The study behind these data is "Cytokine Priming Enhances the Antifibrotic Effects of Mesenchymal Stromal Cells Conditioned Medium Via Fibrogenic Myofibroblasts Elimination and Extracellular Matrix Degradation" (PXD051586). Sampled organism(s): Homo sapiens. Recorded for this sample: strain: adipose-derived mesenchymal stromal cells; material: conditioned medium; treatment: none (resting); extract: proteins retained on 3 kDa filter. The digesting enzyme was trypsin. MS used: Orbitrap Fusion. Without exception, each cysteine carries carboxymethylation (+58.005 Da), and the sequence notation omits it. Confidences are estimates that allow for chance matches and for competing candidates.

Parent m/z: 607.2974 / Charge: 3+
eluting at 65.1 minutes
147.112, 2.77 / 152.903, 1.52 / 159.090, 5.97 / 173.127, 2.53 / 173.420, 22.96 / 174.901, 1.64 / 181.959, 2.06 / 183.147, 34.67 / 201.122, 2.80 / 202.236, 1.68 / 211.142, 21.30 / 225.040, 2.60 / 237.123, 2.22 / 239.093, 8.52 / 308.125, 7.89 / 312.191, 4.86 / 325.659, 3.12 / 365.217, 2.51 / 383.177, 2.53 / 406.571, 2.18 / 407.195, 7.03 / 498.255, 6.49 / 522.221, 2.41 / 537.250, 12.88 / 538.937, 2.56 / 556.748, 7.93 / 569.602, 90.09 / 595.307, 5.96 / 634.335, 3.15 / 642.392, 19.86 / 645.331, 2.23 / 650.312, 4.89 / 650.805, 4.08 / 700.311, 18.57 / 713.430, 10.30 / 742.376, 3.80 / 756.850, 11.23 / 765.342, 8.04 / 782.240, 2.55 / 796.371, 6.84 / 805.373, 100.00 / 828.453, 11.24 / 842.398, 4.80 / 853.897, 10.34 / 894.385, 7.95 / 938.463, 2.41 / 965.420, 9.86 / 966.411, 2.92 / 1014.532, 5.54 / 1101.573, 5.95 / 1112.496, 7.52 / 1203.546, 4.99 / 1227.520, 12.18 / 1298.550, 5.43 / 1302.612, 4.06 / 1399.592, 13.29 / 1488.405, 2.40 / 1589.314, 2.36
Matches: {"LPPLTADFAEDKDVCK": "firm, 99%"}
Modifications: only the fixed ones
Precursor mass error: -0.3 ppm
Protein match: Albumin (ALB, P02769)
Location: 325-340
Species: Bos taurus
Annotation: 147.11 = y1, 308.13 = y2, 407.20 = y3, 522.22 = y4, 650.31 = y5, 325.66 = y5^2+, 765.34 = y6, 383.18 = y6^2+, 894.39 = y7, 965.42 = y8, 1112.50 = y9, 556.75 = y9^2+, 1227.52 = y10, 1298.55 = y11, 1399.59 = y12, 700.31 = y12^2+, 756.85 = y13^2+, 805.37 = y14^2+, 537.25 = y14^3+, 853.90 = y15^2+, 569.60 = y15^3+, 211.14 = b2, 796.37 = y14-H2O^2+, 183.15 = a2, 312.19 = PLT internal, 498.26 = PLTAD internal, 595.31 = PPLTAD internal